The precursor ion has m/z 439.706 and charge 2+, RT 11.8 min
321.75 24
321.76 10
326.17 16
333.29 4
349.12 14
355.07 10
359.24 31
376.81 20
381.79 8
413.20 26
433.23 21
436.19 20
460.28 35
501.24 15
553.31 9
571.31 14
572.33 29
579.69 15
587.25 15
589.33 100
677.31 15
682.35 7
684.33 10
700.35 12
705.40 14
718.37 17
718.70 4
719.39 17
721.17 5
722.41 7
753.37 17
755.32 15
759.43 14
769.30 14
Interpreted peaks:
y3: 359.24
y4: 460.28
y5: 589.33
y6: 718.37
y5-H2O: 571.31
y6-H2O: 700.35
Peptide matches:
- C[+57.0215]EETLAR 0.99
Modifications: carbamidomethylation on C1
Chemical formula: C34H59N11O14S
Share of listed intensity explained: 35%
Bonds covered: 4 of 6
Organism: Caulobacter vibrioides
Measured neutral mass: 877.397 Da
Order taken from the database: L5-R7

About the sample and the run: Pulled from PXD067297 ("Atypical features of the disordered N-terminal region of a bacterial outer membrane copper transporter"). This one is from Caulobacter vibrioides NA1000. Conditions of this sample: strain: NA1000; medium: PYE. Digestion protease: trypsin. The instrument used was timsTOF Pro.